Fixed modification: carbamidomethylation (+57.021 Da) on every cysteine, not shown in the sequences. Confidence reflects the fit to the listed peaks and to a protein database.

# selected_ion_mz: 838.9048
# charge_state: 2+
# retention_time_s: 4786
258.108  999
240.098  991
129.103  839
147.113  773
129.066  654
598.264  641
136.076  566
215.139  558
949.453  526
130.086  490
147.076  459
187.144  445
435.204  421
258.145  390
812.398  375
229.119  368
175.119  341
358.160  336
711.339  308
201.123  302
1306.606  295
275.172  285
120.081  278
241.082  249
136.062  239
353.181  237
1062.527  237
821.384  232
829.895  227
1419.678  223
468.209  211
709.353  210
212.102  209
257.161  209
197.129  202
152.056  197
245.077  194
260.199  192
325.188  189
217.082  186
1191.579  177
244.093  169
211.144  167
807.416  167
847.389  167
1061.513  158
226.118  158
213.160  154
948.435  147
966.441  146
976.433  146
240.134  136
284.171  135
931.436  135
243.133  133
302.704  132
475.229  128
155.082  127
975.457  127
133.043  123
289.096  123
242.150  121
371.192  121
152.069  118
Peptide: EQIDELHTIYCQK (high)
Explained intensity: 74%
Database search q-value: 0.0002
Protein match: Acyltransferase (CELE_Y53G8B.2, Q9N4S3)
Location: 305-317
Observed mass: 1675.795 Da
Residues whose order the peaks leave open: E1-Q2
Fragment matches: 147.113 y1, 275.172 y2, 435.204 y3, 598.264 y4, 711.339 y5, 812.398 y6, 949.453 y7, 475.229 y7^2, 1062.527 y8, 1191.579 y9, 1306.606 y10, 1419.678 y11, 258.108 b2, 371.192 b3, 966.441 b8, 129.103 y1-H2O, 130.086 y1-NH3, 257.161 y2-H2O, 258.145 y2-NH3, 931.436 y7-H2O, 240.098 b2-H2O, 241.082 b2-NH3, 353.181 b3-H2O, 468.209 b4-H2O, 847.389 b7-H2O, 948.435 b8-H2O, 1061.513 b9-H2O, 829.895 prec-H2O^2, 187.144 TI-CO internal, 197.129 TI-H2O internal, 201.123 ID-CO internal, 215.139 TI internal, 217.082 DE-CO internal, 229.119 ID internal, 242.150 QI internal, 243.133 EL internal, 245.077 DE internal, 289.096 CQ internal, 358.160 IDE internal, 133.043 imm C(cam), 136.076 imm Y

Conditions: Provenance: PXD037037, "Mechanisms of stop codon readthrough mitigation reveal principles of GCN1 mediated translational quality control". The study's record names Caenorhabditis elegans and Homo sapiens. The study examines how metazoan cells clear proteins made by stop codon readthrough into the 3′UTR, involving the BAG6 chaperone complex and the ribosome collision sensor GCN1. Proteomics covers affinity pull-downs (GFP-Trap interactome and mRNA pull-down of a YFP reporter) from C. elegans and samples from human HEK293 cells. The enzyme used for digestion was trypsin. These are HCD spectra acquired on Q Exactive HF.